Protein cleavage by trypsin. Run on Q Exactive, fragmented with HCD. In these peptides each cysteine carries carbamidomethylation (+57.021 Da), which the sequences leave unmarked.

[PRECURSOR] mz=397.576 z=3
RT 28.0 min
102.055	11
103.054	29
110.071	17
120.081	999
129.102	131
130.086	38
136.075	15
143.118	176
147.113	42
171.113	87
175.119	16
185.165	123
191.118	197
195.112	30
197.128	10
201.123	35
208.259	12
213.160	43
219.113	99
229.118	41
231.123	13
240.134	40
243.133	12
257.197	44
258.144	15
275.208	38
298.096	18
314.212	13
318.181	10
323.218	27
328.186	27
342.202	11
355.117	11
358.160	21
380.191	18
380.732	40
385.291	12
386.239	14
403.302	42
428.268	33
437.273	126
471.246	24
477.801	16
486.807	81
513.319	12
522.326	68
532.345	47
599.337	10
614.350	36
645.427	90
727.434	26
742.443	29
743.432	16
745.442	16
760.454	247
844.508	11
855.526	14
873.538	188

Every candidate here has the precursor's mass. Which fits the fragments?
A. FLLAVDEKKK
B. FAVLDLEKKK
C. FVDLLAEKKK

B
Matched ions (b and y): 5 for A, 14 for B and 5 for C.

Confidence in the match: 0.99
Assigned peaks:
imm. E: 102.055
imm. F: 120.081
y1-H2O: 129.102
y1-NH3: 130.086
internal AV-CO: 143.118
y1: 147.113
internal AV: 171.113
internal VL-CO: 185.165
a2: 191.118
internal LD-CO: 201.123
internal VL: 213.160
b2: 219.113
internal LD: 229.118
internal EK-H2O: 240.134
internal LE: 243.133
y2-H2O: 257.197
internal EK: 258.144
y2: 275.208
y5-H2O^2: 314.212
b3: 318.181
y5^2: 323.218
internal VLD: 328.186
internal LDL: 342.202
internal DLE: 358.160
y6^2: 380.732
y3-H2O: 385.291
internal EKK: 386.239
y3: 403.302
y7-H2O^2: 428.268
y7^2: 437.273
internal LDLE: 471.246
y8-H2O^2: 477.801
y8^2: 486.807
y9-H2O^2: 513.319
y9^2: 522.326
y4: 532.345
y5: 645.427
y6-H2O: 742.443
y6-NH3: 743.432
y6: 760.454
y7-H2O: 855.526
y7: 873.538